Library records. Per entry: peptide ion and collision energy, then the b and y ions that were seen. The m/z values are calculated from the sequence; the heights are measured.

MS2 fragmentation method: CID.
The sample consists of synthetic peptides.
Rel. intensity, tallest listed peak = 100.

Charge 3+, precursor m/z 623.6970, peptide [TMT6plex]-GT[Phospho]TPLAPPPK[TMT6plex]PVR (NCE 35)
    287.192: 2 "b1"
    364.753: 2 "y4²⁺"
    371.240: 13 "y3"
    413.279: 4 "y5²⁺"
    461.805: 14 "y6²⁺"
    468.206: 14 "b2"
    510.332: 86 "y7²⁺"
    545.850: 22 "y8²⁺"
    569.253: 7 "b3"
    602.392: 26 "y9²⁺"
    650.919: 34 "y10²⁺"
    666.306: 2 "b4"
    701.443: 100 "y11²⁺"
    728.498: 1 "y4"
    749.925: 2 "b10²⁺"
    779.390: 8 "b5"
    791.950: 2 "y12²⁺"
    798.452: 6 "b11²⁺"
    825.551: 8 "y5"
    847.986: 7 "b12²⁺"
    850.427: 29 "b6"
    922.604: 13 "y6"
    1019.656: 28 "y7"
    1090.693: 6 "y8"

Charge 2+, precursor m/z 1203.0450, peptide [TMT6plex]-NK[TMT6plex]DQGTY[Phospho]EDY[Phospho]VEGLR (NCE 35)
    345.224: 2 "y3"
    474.267: 2 "y4"
    573.336: 2 "y5"
    673.331: 2 "b7²⁺"
    701.471: 7 "b2"
    702.760: 3 "y10²⁺"
    737.853: 4 "b8²⁺"
    816.498: 100 "b3"
    852.813: 1 "y13²⁺"
    931.392: 4 "y7"
    944.557: 12 "b4"
    1001.578: 2 "b5"
    1030.936: 3 "b12²⁺"
    1059.447: 2 "b13²⁺"
    1060.435: 1 "y8"
    1102.626: 3 "b6"
    1115.989: 4 "b14²⁺"
    1303.464: 2 "y9"
    1345.655: 2 "b7"
    1404.512: 1 "y10"
    1461.533: 3 "y11"
    1474.698: 16 "b8"
    1589.725: 18 "b9"
    1704.619: 1 "y13"
    1931.823: 1 "b11"

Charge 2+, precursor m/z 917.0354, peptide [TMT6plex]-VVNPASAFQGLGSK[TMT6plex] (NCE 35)
    329.239: 35 "b1"
    376.276: 14 "y1"
    428.307: 40 "b2"
    463.308: 9 "y2"
    520.329: 35 "y3"
    542.350: 75 "b3"
    633.413: 12 "y4"
    639.403: 10 "b4"
    646.364: 4 "y11²⁺"
    690.435: 52 "y5"
    710.440: 22 "b5"
    797.472: 21 "b6"
    818.493: 21 "y6"
    868.509: 23 "b7"
    965.562: 40 "y7"
    1015.577: 20 "b8"
    1036.599: 26 "y8"
    1123.631: 38 "y9"
    1143.636: 24 "b9"
    1194.668: 10 "y10"
    1200.657: 11 "b10"
    1291.721: 100 "y11"
    1313.741: 19 "b11"
    1370.763: 6 "b12"
    1405.764: 44 "y12"
    1457.795: 5 "b13"
    1504.832: 33 "y13"

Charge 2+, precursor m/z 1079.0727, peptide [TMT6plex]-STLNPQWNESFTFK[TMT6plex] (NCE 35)
    317.202: 3 "b1"
    376.276: 12 "y1"
    418.250: 16 "b2"
    523.344: 13 "y2"
    531.334: 21 "b3"
    624.392: 18 "y3"
    644.332: 4 "y8²⁺"
    645.377: 89 "b4"
    742.430: 6 "b5"
    756.888: 3 "y10²⁺"
    771.460: 15 "y4"
    858.492: 33 "y5"
    870.488: 28 "b6"
    987.535: 15 "y6"
    1056.568: 30 "b7"
    1101.578: 30 "y7"
    1170.610: 9 "b8"
    1287.657: 30 "y8"
    1299.653: 16 "b9"
    1386.685: 5 "b10"
    1415.716: 6 "y9"
    1512.768: 100 "y10"
    1533.754: 6 "b11"
    1626.811: 20 "y11"
    1634.801: 6 "b12"
    1739.895: 6 "y12"
    1781.870: 5 "b13"
    1840.943: 3 "y13"

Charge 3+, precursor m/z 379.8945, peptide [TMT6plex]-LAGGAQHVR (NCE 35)
    175.119: 23 "y1"
    206.127: 23 "y3²⁺"
    270.156: 5 "y4²⁺"
    274.187: 35 "y2"
    305.675: 13 "y5²⁺"
    334.185: 14 "y6²⁺"
    343.254: 8 "b1"
    362.696: 10 "y7²⁺"
    398.215: 5 "y8²⁺"
    411.246: 100 "y3"
    414.291: 7 "b2"
    432.748: 41 "b7²⁺"
    471.313: 19 "b3"
    482.282: 20 "b8²⁺"
    528.334: 80 "b4"
    539.305: 33 "y4"
    599.371: 44 "b5"
    610.342: 1 "y5"
    727.430: 17 "b6"

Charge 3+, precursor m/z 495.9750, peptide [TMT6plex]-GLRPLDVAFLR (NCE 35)
    175.119: 9 "y1"
    278.692: 14 "b3²⁺"
    287.192: 1 "b1"
    288.203: 2 "y2"
    327.218: 2 "b4²⁺"
    383.760: 4 "b5²⁺"
    400.276: 4 "b2"
    417.248: 3 "y7²⁺"
    435.271: 5 "y3"
    441.274: 100 "b6²⁺"
    465.774: 6 "y8²⁺"
    490.808: 1 "b7²⁺"
    506.309: 10 "y4"
    526.327: 17 "b8²⁺"
    556.377: 3 "b3"
    599.861: 31 "b9²⁺"
    600.367: 29 "y10²⁺"
    605.377: 43 "y5"
    656.403: 32 "b10²⁺"
    720.404: 11 "y6"
    833.488: 1 "y7"
    930.541: 8 "y8"
    1051.646: 1 "b8"
    1198.715: 2 "b9"
    1199.726: 1 "y10"

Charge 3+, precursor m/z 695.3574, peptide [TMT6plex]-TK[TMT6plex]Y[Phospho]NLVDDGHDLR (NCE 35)
    270.648: 1 "y4²⁺"
    288.203: 53 "y2"
    344.742: 1 "b2²⁺"
    403.230: 2 "y3"
    414.186: 3 "y7²⁺"
    466.256: 2 "b3²⁺"
    520.262: 2 "y9²⁺"
    523.278: 5 "b4²⁺"
    540.289: 5 "y4"
    577.283: 1 "y10²⁺"
    579.820: 9 "b5²⁺"
    597.310: 30 "y5"
    629.354: 8 "b6²⁺"
    686.868: 12 "b7²⁺"
    712.337: 18 "y6"
    744.381: 20 "b8²⁺"
    772.892: 3 "b9²⁺"
    827.364: 8 "y7"
    841.421: 13 "b10²⁺"
    877.427: 3 "y12²⁺"
    898.935: 100 "b11²⁺"
    926.433: 6 "y8"
    931.505: 1 "b3"
    955.477: 10 "b12²⁺"
    1158.632: 1 "b5"
    1257.701: 1 "b6"
    1372.728: 2 "b7"

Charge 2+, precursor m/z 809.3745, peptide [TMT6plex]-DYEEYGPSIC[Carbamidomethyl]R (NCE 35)
    335.150: 7 "y2"
    345.197: 43 "b1"
    448.234: 4 "y3"
    508.260: 21 "b2"
    535.266: 2 "y4"
    632.318: 22 "y5"
    637.303: 62 "b3"
    689.340: 47 "y6"
    766.346: 100 "b4"
    852.403: 100 "y7"
    929.409: 57 "b5"
    981.446: 54 "y8"
    986.430: 51 "b6"
    1083.483: 3 "b7"
    1110.488: 26 "y9"
    1170.515: 17 "b8"
    1273.552: 67 "y10"
    1283.599: 16 "b9"
    1443.630: 18 "b10"

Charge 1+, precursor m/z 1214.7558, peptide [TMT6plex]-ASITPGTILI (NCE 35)
    388.239: 10 "b2"
    501.323: 25 "b3"
    602.371: 88 "b4"
    613.392: 20 "y6"
    714.440: 7 "y7"
    756.445: 8 "b6"
    857.493: 45 "b7"
    970.577: 84 "b8"
    1083.661: 100 "b9"

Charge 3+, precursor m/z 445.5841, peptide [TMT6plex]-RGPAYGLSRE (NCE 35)
    193.639: 17 "b1²⁺"
    222.150: 8 "b2²⁺"
    306.195: 17 "b4²⁺"
    386.271: 8 "b1"
    387.727: 33 "b5²⁺"
    391.194: 42 "y3"
    416.237: 33 "b6²⁺"
    472.779: 42 "b7²⁺"
    504.278: 17 "y4"
    516.295: 33 "b8²⁺"
    561.299: 100 "y5"
    594.346: 75 "b9²⁺"
    724.362: 33 "y6"
    892.452: 8 "y8"

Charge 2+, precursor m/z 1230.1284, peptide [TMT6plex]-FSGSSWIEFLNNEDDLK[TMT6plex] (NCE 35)
    376.276: 16 "y1"
    377.239: 7 "b1"
    464.271: 10 "b2"
    489.360: 87 "y2"
    521.292: 8 "b3"
    604.387: 52 "y3"
    608.324: 18 "b4"
    668.851: 2 "y9²⁺"
    695.356: 29 "b5"
    719.414: 16 "y4"
    733.372: 5 "y10²⁺"
    848.456: 16 "y5"
    881.435: 65 "b6"
    882.954: 17 "y12²⁺"
    926.470: 1 "y13²⁺"
    962.499: 25 "y6"
    994.520: 74 "b7"
    998.497: 2 "y15²⁺"
    1042.013: 7 "y16²⁺"
    1076.542: 67 "y7"
    1123.562: 100 "b8"
    1189.626: 65 "y8"
    1270.631: 50 "b9"
    1336.695: 71 "y9"
    1383.715: 46 "b10"
    1465.737: 71 "y10"
    1497.758: 24 "b11"
    1578.821: 33 "y11"
    1611.800: 10 "b12"
    1740.843: 13 "b13"
    1764.901: 12 "y12"
    1851.933: 7 "y13"
    1855.870: 39 "b14"
    1938.965: 4 "y14"
    1970.897: 59 "b15"
    1995.986: 7 "y15"

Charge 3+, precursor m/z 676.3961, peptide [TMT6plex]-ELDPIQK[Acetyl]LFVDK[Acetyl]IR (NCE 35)
    288.203: 5 "y2"
    458.309: 13 "y3"
    466.782: 2 "y7²⁺"
    472.297: 2 "b2"
    548.316: 100 "b7²⁺"
    551.835: 3 "y8²⁺"
    573.336: 18 "y4"
    587.324: 8 "b3"
    604.858: 30 "b8²⁺"
    615.864: 10 "y9²⁺"
    684.377: 2 "b4"
    720.932: 2 "y11²⁺"
    727.926: 16 "b10²⁺"
    785.440: 2 "b11²⁺"
    797.461: 11 "b5"
    819.472: 27 "y6"
    834.988: 1 "y13²⁺"
    870.493: 19 "b12²⁺"
    925.519: 5 "b6"
    927.035: 44 "b13²⁺"
    932.556: 7 "y7"
    1095.625: 4 "b7"
    1102.662: 2 "y8"
    1208.709: 2 "b8"
    1355.777: 1 "b9"
    1454.846: 2 "b10"